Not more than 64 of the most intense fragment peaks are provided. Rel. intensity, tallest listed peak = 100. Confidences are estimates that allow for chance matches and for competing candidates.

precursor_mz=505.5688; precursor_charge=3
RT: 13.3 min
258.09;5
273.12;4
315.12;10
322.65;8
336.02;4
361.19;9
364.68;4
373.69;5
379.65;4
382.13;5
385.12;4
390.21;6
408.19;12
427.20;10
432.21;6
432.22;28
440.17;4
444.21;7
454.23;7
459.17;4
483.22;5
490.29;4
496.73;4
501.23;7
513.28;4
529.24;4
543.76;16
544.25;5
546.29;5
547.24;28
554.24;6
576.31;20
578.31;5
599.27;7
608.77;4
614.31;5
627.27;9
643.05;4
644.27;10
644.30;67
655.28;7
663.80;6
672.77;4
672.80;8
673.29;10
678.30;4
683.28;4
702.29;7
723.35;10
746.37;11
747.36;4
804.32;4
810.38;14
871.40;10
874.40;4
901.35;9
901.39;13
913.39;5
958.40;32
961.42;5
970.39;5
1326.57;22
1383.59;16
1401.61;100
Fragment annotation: int. PC[Carbamidomethyl] (258.09), y2-NH3 (273.12), y6(2+) (322.65), y3 (361.19), b8-H2O(2+) (427.20), y4 (432.22), int. GEEK (444.21), y5-H2O (529.24), y10(2+) (543.76), y5 (547.24), y11-H2O(2+) (599.27), b6 (614.31), y6-NH3 (627.27), y6 (644.30), y12-H2O(2+) (663.80), y12(2+) (672.80), y7 (804.32), b8 (871.40), y8 (901.39), y9 (958.40), y12-H2O (1326.57), y13-H2O (1383.59), y13 (1401.61)
Leading candidate: LGEEKGPC[Carbamidomethyl]PDAADR - almost certain
PTMs: carbamidomethylation on C8
Error: +1.0 ppm
Explained intensity: 62%
Bond coverage: 10 of 13
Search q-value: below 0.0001
Protein's organism: Caulobacter vibrioides
Further peaks fit a co-eluting peptide: SISM[Oxidation]SVAGSR (2+, m/z 505.75): y4 (390.21), y6 (576.31), y7 (723.35), y8 (810.38)

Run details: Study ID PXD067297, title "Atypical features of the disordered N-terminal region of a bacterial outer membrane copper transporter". Organism: Caulobacter vibrioides NA1000. Experimental condition: strain: NA1000; medium: PYE. The sample was digested using trypsin. The peptides were measured on timsTOF Pro.